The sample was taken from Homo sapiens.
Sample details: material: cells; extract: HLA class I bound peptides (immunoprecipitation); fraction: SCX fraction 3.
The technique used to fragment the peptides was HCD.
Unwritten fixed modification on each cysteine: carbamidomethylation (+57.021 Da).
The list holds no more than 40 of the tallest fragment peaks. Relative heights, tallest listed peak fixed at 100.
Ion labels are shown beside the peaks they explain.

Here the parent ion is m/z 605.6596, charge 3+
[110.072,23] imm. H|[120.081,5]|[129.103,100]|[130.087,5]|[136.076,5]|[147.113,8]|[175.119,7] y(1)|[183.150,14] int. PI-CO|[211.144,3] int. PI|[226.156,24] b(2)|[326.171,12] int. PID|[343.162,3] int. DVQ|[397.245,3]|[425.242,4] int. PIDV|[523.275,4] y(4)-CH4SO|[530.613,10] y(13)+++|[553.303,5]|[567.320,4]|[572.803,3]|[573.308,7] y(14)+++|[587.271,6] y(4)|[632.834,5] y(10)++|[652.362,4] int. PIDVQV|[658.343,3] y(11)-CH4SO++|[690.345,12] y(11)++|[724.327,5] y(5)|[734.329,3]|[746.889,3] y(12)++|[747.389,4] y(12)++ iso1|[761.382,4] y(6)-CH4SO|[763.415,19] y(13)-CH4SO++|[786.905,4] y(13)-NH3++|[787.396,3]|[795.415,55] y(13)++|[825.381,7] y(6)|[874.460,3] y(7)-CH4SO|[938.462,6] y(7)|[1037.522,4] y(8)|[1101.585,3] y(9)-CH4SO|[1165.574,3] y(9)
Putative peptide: PKPIDVQVITHHM[Oxidation]QR (99%)
Modifications: oxidation on M13; Calculated mass: 1813.9621 Da; Precursor error: -2.8 ppm; Cleavages seen: 12 of 14; Source protein: Actin-related protein 3 (ACTR3, P61158); Protein's organism: Homo sapiens